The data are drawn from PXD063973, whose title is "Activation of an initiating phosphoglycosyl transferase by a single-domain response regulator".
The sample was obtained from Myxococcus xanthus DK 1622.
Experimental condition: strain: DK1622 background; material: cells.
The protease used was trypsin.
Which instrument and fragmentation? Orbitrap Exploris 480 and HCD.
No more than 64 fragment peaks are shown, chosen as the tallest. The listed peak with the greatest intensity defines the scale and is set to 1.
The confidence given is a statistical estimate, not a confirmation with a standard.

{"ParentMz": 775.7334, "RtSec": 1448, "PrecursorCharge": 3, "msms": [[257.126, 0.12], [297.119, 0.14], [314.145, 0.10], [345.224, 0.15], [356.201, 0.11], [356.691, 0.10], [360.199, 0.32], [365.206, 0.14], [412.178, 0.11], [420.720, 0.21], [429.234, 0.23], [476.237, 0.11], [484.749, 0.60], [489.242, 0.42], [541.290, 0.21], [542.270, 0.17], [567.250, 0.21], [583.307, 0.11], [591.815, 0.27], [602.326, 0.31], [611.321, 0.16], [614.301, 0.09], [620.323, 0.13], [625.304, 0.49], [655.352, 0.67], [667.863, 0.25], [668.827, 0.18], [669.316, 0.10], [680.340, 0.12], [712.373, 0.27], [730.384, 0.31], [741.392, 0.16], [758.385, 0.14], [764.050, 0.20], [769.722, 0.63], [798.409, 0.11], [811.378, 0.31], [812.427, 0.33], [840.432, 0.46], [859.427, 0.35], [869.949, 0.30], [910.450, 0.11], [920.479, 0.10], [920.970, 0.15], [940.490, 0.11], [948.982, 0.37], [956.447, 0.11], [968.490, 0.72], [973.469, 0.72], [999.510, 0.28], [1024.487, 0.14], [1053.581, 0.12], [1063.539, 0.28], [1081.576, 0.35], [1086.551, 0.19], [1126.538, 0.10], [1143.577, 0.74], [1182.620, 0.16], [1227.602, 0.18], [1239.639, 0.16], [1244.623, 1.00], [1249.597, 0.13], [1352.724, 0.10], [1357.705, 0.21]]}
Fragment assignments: int. QQ at 257.126; int. GQQ at 314.145; b3 at 356.201; b7 2+ at 356.691; y3 at 360.199; b8 2+ at 420.720; b9-NH3 2+ at 476.237; b9 2+ at 484.749; y4 at 489.242; b10 2+ at 541.290; b5 at 542.270; b11-NH3 2+ at 583.307; b11 2+ at 591.815; y5 at 602.326; b12-H2O 2+ at 611.321; y11-NH3 2+ at 614.301; b12 2+ at 620.323; b6 at 655.352; b13-H2O 2+ at 667.863; b7 at 712.373; y6 at 730.384; b15 2+ at 798.409; b8 at 840.432; y7 at 859.427; a9 at 940.490; y8-NH3 at 956.447; b9 at 968.490; y8 at 973.469; a10 at 1053.581; b10 at 1081.576; y9 at 1086.551; y10 at 1143.577; b11 at 1182.620; y11-NH3 at 1227.602; b12 at 1239.639; y11 at 1244.623; b13 at 1352.724; y12 at 1357.705
What it could be: {"RQAEGLGQQITGLNEQLEQGR": "99%"}
PTMs: none
Chemical formula: C95H161N33O35
Mass error: -2.1 ppm
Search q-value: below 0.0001
Taxon: Myxococcus xanthus
Measured neutral mass: 2324.178 Da
Residues the ladder does not order: R1-A3, E4-G5, Q19-R21
Another precursor seems to contribute: DVSPQNVMIGYDGR (2+), giving y5 at 567.250; y6 at 680.340; y7 at 811.378; y8 at 910.450; y9 at 1024.487; y11 at 1249.597